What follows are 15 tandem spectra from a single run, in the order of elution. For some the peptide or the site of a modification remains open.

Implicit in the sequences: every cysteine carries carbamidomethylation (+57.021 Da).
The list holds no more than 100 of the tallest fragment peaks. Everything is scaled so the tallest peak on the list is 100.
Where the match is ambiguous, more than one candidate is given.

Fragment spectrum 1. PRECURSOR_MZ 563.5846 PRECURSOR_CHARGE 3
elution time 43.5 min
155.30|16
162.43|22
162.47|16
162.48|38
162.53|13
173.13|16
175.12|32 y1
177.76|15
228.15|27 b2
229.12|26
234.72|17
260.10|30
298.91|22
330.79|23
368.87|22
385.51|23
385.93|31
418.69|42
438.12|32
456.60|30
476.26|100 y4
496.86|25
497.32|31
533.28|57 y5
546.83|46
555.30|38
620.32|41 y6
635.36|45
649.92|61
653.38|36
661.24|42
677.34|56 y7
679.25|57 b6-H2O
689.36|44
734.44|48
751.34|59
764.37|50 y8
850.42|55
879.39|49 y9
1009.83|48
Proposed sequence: RAS(+79.97)QSSLDSGSGPFGR (possible, 45%); alternatively RASQS(+79.97)SLDSGSGPFGR (unlikely, 35%); alternatively RASQSS(+79.97)LDSGSGPFGR (unlikely, 20%)
Measured neutral mass: 1687.732 Da

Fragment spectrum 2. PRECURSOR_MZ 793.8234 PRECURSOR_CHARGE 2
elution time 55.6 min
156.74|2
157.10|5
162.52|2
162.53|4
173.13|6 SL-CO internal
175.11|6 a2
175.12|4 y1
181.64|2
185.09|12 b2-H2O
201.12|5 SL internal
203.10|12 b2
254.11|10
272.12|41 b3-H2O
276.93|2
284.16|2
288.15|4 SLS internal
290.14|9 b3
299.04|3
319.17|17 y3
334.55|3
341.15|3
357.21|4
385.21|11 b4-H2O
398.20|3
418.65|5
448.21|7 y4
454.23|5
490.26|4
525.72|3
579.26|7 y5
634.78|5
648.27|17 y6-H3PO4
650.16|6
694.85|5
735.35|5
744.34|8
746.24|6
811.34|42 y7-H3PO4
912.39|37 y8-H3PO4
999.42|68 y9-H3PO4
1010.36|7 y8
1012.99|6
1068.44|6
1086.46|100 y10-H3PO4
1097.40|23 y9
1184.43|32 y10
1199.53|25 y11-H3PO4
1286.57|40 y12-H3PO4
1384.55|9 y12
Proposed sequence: TTSLSSTYS(+79.97)MEGSR (confident, 99%)
Elemental formula: C60H100N17O29PS
Share of listed intensity explained: 83%
Bond coverage: 9 of 13
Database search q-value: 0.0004
Measured neutral mass: 1585.632 Da

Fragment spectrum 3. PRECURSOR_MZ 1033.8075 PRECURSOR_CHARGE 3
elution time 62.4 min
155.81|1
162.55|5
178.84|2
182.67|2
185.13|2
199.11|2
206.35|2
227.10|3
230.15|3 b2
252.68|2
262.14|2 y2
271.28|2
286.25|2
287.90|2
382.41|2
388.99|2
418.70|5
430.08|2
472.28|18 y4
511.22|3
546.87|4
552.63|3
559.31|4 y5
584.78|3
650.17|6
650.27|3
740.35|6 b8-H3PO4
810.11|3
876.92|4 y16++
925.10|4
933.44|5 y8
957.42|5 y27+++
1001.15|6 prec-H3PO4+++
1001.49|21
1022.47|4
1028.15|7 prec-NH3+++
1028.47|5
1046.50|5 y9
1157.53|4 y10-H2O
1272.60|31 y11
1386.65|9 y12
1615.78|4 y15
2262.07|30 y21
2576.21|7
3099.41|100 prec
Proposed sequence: KTPEGSAS(+79.97)PVQGQHGATNPELENMSPLDK (likely, 65%); alternatively KTPEGS(+79.97)ASPVQGQHGATNPELENMSPLDK (unlikely, 25%)
Measured neutral mass: 3098.401 Da

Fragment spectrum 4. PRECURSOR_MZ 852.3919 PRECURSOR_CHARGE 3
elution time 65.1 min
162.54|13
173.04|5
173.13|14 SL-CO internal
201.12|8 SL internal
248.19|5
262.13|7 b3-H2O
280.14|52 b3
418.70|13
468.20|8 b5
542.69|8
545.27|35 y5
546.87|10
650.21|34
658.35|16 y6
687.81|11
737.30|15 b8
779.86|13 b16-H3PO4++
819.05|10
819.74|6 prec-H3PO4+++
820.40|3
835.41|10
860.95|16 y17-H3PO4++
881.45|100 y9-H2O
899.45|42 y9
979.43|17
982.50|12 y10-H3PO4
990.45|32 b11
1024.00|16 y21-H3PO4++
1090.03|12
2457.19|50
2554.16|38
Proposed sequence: AAHMGPGDGPVKEDLT(+79.97)PGSLPESGR (likely, 70%); alternatively AAHMGPGDGPVKEDLTPGS(+79.97)LPESGR (unlikely, 15%)
Measured neutral mass: 2554.154 Da

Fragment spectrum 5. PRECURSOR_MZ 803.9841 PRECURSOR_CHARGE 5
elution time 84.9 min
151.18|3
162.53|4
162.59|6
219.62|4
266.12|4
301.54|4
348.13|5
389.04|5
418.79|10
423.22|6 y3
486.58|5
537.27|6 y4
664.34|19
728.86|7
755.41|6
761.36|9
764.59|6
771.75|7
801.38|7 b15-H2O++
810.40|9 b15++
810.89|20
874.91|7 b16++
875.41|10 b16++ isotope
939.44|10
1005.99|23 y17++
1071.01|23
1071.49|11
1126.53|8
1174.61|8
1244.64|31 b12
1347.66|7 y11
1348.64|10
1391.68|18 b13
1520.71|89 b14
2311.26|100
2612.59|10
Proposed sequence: AGSLHKHELAEAM(+15.99)EVEQEGLVEHQPLEQDDLNFEK (probable, 90%)
Elemental formula: C172H267N47O62S
Share of listed intensity explained: 41%
Bond coverage: 9 of 34
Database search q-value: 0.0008
Measured neutral mass: 4014.884 Da

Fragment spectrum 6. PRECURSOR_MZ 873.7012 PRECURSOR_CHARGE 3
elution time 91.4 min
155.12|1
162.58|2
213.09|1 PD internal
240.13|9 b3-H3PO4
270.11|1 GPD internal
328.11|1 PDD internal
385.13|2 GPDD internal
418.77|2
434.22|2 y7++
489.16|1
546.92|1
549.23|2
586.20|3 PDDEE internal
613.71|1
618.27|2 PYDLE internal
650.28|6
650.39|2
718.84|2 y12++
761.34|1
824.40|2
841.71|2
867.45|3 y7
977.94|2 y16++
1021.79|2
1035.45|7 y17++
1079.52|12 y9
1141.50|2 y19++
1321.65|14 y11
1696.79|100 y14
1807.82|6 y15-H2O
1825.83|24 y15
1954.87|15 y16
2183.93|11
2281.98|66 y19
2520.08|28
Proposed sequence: S(+79.97)LGPDDEEPYDLEPDYSTANRR (probable, 90%)
Elemental formula: C107H160N29O46P
Share of listed intensity explained: 81%
Bond coverage: 9 of 21
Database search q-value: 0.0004
Measured neutral mass: 2618.082 Da

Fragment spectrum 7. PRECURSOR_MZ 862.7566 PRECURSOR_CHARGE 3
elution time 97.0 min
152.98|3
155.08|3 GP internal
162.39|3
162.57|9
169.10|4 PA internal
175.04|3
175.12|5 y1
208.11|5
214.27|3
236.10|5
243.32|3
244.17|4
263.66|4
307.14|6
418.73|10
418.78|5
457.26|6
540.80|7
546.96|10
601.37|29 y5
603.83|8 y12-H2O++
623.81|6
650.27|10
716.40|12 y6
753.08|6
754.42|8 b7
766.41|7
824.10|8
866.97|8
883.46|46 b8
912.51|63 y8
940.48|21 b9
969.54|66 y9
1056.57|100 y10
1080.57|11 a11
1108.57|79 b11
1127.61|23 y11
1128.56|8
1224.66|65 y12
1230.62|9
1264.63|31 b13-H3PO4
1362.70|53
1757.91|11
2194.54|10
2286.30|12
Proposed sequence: LREGQGLEGPASS(+79.97)PASGPVDAELLR (probable, 90%); alternatively LREGQGLEGPAS(+79.97)SPASGPVDAELLR (unlikely, 10%)
Elemental formula: C106H177N32O41P
Share of listed intensity explained: 71%
Bond coverage: 12 of 24
Measured neutral mass: 2585.248 Da

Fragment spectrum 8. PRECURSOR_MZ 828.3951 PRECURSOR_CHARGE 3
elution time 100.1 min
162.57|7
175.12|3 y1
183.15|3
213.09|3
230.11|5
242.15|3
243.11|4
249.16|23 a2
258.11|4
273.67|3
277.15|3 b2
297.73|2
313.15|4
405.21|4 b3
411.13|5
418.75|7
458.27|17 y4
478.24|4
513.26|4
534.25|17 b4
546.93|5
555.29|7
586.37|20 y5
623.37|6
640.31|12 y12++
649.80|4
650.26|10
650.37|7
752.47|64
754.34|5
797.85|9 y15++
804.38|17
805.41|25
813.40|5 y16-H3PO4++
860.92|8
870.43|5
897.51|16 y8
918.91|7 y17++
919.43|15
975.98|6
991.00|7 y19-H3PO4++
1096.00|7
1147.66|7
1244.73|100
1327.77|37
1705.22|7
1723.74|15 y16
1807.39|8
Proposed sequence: YLQEILEAEDGGTS(+79.97)PVDKPSVR (probable, 90%); alternatively YLQEILEAEDGGT(+79.97)SPVDKPSVR (unlikely, 10%)
Elemental formula: C104H168N27O41P
Share of listed intensity explained: 28%
Bond coverage: 11 of 21
Measured neutral mass: 2482.163 Da

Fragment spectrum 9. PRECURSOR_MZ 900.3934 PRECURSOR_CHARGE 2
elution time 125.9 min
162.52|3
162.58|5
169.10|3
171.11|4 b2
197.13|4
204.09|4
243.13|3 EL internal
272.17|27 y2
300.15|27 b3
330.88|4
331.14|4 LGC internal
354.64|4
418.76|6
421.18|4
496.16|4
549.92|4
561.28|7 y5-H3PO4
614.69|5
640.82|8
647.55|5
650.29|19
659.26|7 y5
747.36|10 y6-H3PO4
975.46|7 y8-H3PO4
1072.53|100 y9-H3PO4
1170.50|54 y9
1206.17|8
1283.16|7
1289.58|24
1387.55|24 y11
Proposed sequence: IGELGCPEVWGYS(+79.97)PR (confident, 99%)
Elemental formula: C77H115N20O26PS
Share of listed intensity explained: 69%
Bond coverage: 6 of 14
Measured neutral mass: 1798.772 Da

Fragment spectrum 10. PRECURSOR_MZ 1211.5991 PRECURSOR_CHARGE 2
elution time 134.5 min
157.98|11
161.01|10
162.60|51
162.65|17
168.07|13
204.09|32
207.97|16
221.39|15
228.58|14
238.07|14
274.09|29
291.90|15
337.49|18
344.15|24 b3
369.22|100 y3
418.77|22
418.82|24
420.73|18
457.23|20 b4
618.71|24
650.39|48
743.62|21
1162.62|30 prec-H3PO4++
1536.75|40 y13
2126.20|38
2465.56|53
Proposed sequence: DLDLIQSTPMESTLSLKT(+79.97)PPR (unlikely, 35%); alternatively DLDLIQSTPMESTLS(+79.97)LKTPPR (unlikely, 15%)
Measured neutral mass: 2421.184 Da

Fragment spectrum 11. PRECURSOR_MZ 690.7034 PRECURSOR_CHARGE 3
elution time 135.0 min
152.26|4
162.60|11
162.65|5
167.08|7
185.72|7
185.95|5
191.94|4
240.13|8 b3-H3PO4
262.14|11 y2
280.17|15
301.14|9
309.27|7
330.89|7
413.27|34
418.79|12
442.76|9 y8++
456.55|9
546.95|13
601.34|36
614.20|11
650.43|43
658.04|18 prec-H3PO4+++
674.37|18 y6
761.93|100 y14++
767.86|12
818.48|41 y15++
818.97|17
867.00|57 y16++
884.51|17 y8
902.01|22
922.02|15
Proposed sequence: GIS(+79.97)PLSLRPANPLGIEIDK (probable, 90%)
Elemental formula: C89H153N24O30P
Share of listed intensity explained: 48%
Bond coverage: 6 of 18
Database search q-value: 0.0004
Measured neutral mass: 2069.088 Da

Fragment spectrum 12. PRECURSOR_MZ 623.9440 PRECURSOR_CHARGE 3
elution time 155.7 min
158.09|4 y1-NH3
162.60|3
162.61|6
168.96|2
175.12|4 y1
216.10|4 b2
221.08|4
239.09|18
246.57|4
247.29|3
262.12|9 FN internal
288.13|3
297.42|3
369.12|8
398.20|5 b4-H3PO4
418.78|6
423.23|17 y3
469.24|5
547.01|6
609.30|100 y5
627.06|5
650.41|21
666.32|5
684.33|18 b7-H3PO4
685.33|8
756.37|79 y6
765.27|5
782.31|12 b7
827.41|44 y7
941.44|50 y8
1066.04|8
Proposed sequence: SQS(+79.97)LTNAFNAFGETFR (likely, 70%); alternatively SQSLT(+79.97)NAFNAFGETFR (unlikely, 25%); alternatively S(+79.97)QSLTNAFNAFGETFR (unlikely, 5%)
Measured neutral mass: 1868.810 Da

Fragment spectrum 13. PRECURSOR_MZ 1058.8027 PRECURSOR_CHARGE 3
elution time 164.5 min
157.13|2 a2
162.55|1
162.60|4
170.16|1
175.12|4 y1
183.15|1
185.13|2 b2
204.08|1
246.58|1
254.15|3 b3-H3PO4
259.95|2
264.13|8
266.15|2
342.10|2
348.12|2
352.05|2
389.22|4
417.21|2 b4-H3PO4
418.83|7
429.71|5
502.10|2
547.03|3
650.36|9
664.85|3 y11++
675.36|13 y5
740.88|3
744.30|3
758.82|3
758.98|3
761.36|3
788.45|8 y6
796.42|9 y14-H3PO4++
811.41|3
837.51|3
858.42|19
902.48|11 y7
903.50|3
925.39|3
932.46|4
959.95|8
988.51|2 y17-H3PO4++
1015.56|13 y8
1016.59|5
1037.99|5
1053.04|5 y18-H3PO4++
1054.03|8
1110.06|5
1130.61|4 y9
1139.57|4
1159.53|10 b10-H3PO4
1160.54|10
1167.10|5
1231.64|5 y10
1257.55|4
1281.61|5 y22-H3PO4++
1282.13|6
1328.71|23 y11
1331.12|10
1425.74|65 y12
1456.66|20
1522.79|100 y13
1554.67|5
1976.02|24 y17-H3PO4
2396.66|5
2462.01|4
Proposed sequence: ALS(+79.97)YDDNLERPMS(+79.97)PPPTDINISNLWR (confident, 98%)
Elemental formula: C132H206N36O49P2S
Share of listed intensity explained: 60%
Bond coverage: 11 of 25
Measured neutral mass: 3173.386 Da

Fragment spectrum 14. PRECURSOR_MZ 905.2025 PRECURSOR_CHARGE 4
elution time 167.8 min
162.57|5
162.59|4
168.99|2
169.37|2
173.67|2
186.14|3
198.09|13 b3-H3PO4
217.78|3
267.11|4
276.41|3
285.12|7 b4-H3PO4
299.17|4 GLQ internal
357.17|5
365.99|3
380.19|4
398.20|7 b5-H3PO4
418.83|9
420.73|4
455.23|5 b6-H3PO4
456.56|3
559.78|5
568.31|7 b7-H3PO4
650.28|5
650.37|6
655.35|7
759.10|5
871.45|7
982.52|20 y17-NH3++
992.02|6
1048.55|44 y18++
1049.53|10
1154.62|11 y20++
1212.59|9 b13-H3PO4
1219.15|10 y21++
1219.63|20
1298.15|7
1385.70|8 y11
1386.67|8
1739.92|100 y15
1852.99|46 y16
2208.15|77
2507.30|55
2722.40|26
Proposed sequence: S(+79.97)AGSLGLQTSQAEVLDQLGALIHCVSELREEVK (likely, 80%); alternatively SAGS(+79.97)LGLQTSQAEVLDQLGALIHCVSELREEVK (unlikely, 5%)
Measured neutral mass: 3616.781 Da

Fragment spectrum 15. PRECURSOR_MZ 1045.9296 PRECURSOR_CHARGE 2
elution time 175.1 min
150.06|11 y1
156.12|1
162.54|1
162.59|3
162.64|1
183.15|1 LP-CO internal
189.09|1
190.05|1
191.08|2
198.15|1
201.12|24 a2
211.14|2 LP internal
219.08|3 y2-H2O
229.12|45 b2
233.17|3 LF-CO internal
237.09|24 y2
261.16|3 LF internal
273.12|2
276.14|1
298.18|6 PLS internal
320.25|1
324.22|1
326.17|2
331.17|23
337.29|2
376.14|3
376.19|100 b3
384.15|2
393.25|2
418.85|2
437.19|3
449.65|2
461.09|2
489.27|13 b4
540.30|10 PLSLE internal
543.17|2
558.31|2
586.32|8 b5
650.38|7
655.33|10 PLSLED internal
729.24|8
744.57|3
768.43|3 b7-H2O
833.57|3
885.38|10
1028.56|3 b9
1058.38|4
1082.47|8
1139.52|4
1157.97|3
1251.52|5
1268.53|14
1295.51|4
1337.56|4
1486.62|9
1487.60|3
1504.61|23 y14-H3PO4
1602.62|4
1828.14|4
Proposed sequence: DLFLPLSLEDDDS(+79.97)QGESM (likely, 80%); alternatively DLFLPLS(+79.97)LEDDDSQGESM (unlikely, 10%)
Measured neutral mass: 2089.845 Da

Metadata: The sample was taken from Carassius carassius. The sample: material: brain; extract: phosphopeptides (TiO2 enrichment). For digestion, trypsin was used. Instrument: Q Exactive.